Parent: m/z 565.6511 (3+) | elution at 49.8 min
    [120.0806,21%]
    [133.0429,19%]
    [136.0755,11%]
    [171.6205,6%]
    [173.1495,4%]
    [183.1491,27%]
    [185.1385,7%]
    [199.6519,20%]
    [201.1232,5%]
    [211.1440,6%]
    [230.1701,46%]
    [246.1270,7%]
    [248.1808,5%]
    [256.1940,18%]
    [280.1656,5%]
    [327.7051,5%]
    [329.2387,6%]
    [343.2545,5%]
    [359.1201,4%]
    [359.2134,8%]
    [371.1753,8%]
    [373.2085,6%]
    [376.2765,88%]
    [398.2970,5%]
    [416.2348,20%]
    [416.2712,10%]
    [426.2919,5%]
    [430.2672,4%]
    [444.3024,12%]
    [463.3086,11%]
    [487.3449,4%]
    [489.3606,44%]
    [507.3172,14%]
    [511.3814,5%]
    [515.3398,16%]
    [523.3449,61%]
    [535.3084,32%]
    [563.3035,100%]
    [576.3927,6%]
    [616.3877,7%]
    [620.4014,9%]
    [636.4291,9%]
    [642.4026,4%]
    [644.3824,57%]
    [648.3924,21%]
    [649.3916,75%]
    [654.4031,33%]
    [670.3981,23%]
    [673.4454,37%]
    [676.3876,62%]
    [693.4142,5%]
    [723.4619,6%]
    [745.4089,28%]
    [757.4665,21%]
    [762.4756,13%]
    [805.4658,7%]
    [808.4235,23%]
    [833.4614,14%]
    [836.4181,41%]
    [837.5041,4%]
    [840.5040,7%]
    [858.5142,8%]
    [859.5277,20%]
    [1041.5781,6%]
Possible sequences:
#1 [TMT6plex]-EGFLC[Carbamidomethyl]PLC[Carbamidomethyl]LK[TMT6plex]: secure, 99%
PTMs: a TMT 6/10/11-plex tag on the N-terminus, carbamidomethylation on C5, carbamidomethylation on C8 and a TMT 6/10/11-plex tag on K10; Monoisotopic mass: 1693.9301 Da; Precursor error: +0.8 ppm; Intensity explained: 55%; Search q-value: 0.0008; Protein: Rabenosyn, RAB effector (Rbsn, D3ZL11); Location: 12-21; Taxon: Rattus norvegicus
Fragment annotation:
120.08 → immonium F
133.04 → immonium C(cam)
183.15 → int. PL-CO
211.14 → int. PL
230.17 → intact tag
359.21 → b1
371.18 → int. LC[Carbamidomethyl]P
376.28 → y1
416.23 → b2
430.27 → y5++
489.36 → y2
535.31 → a3
563.30 → b3
648.39 → a4
649.39 → y3
676.39 → b4
762.48 → y4
808.42 → a5
836.42 → b5
859.53 → y5
Probable co-eluting peptide: [TMT6plex]-VSVELTNSLFK[TMT6plex], charge 3, m/z 565.67; its peaks: b2 416.27, b3 515.34, y2 523.34, y3 636.43, b4 644.38, y4 723.46, b5 757.47, y5 837.50, b6 858.51

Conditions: Species: Rattus norvegicus. Recorded for this sample: material: whole brain. The proteins were cleaved with trypsin. Acquisition details: instrument Orbitrap Fusion, fragmentation HCD.